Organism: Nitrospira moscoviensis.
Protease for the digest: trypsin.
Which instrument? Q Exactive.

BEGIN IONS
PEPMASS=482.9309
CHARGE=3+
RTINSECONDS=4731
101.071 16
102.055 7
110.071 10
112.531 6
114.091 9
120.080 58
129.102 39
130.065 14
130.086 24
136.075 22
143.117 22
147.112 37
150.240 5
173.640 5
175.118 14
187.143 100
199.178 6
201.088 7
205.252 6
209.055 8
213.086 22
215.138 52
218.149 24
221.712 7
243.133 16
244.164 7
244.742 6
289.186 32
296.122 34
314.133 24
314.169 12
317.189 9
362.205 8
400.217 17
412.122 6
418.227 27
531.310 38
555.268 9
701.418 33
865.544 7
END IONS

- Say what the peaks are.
  147.112 -> y1 +K, 218.149 -> y2 +A, 289.186 -> y3 +A, 418.227 -> y4 +E, 531.310 -> y5 +I, 701.418 -> y7 +GL, 215.138 -> b2 +TL, 362.205 -> b3 +F, 129.102 -> y1-H2O, 130.086 -> y1-NH3, 400.217 -> y4-H2O, 187.143 -> a2, 201.088 -> internal EA, 213.086 -> internal PD, 243.133 -> internal IE, 296.122 -> internal PDT-H2O, 314.133 -> internal PDT, 314.169 -> internal IEA, 102.055 -> immonium E, 120.080 -> immonium F

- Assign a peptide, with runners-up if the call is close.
  TLFPDTAGLIEAAK [confident, 99%]

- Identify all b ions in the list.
  b2 and b3.